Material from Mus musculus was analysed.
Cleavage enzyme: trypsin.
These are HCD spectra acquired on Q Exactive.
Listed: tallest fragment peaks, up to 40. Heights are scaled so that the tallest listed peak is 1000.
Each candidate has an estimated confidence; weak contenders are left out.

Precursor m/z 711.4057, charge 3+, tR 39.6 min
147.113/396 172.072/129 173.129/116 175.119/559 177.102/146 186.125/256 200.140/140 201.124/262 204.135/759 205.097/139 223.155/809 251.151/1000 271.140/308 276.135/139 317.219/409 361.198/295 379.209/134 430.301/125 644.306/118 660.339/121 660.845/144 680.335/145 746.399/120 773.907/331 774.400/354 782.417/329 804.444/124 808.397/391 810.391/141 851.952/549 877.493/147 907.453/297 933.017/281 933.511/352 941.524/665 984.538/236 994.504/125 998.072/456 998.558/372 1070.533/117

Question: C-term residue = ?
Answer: Lysine, i.e. K.

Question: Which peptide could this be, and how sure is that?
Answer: HLQLAIRNDEELNK(+27.99)LLGK (strong, 90%)

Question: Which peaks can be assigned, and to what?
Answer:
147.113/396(y1) 172.072/129(?) 173.129/116(?) 175.119/559(?) 177.102/146(?) 186.125/256(y2-H2O) 200.140/140(?) 201.124/262(?) 204.135/759(y2) 205.097/139(?) 223.155/809(a2) 251.151/1000(b2) 271.140/308(internal-NK(+27.99)) 276.135/139(?) 317.219/409(y3) 361.198/295(b3-H2O) 379.209/134(b3) 430.301/125(y4) 644.306/118(?) 660.339/121(b11++) 660.845/144(b11++ isotope) 680.335/145(?) 746.399/120(?) 773.907/331(b13++) 774.400/354(?) 782.417/329(?) 804.444/124(?) 808.397/391(?) 810.391/141(?) 851.952/549(b14++) 877.493/147(y15++) 907.453/297(?) 933.017/281(y16-NH3++) 933.511/352(y16-NH3++ isotope) 941.524/665(y16++) 984.538/236(b17-H2O++) 994.504/125(?) 998.072/456(y17++) 998.558/372(?) 1070.533/117(?)